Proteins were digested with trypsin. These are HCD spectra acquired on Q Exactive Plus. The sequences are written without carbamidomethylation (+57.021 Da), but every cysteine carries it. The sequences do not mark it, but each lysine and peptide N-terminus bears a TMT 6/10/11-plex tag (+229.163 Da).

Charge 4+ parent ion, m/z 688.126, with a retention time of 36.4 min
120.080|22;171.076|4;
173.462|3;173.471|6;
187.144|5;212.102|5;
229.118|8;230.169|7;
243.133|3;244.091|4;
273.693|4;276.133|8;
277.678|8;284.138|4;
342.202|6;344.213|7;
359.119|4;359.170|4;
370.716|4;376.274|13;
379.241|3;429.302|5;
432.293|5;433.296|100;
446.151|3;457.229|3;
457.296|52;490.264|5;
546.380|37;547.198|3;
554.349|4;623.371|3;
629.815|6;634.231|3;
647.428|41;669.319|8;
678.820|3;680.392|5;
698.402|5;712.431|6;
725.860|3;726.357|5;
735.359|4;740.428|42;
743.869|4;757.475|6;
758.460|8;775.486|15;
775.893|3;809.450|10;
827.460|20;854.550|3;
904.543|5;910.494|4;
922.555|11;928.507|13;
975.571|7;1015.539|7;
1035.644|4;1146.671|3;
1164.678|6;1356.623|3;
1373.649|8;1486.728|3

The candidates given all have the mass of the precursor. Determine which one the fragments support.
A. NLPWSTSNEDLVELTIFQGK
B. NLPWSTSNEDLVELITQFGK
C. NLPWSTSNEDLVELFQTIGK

The peptide is NLPWSTSNEDLVELFQTIGK (C). Match counts for b and y ions: 14 for A, 14 for B and 18 for C.

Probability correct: 0.99
Identified fragments: imm(F) at 120.080, internal-DL at 229.118, intact tag at 230.169, internal-EL at 243.133, internal-NE at 244.091, y3 2+ at 273.693, internal-FQ at 276.133, internal-PW at 284.138, internal-LVE at 342.202, b1 at 344.213, internal-NED at 359.119, y1 at 376.274, y5-H2O 2+ at 379.241, a2 at 429.302, y2 at 433.296, internal-SNED at 446.151, internal-EDLV at 457.229, b2 at 457.296, internal-LFQT at 490.264, y3 at 546.380, b3 at 554.349, y9-H2O 2+ at 623.371, y4 at 647.428, a4 at 712.431, b4 at 740.428, y5-H2O at 757.475, y5-NH3 at 758.460, y5 at 775.486, b5-H2O at 809.450, b5 at 827.460, y6-H2O at 904.543, b6-H2O at 910.494, y6 at 922.555, b6 at 928.507, b7 at 1015.539, y7 at 1035.644, y8-H2O at 1146.671, y8 at 1164.678, b10-NH3 at 1356.623, b10 at 1373.649, b11 at 1486.728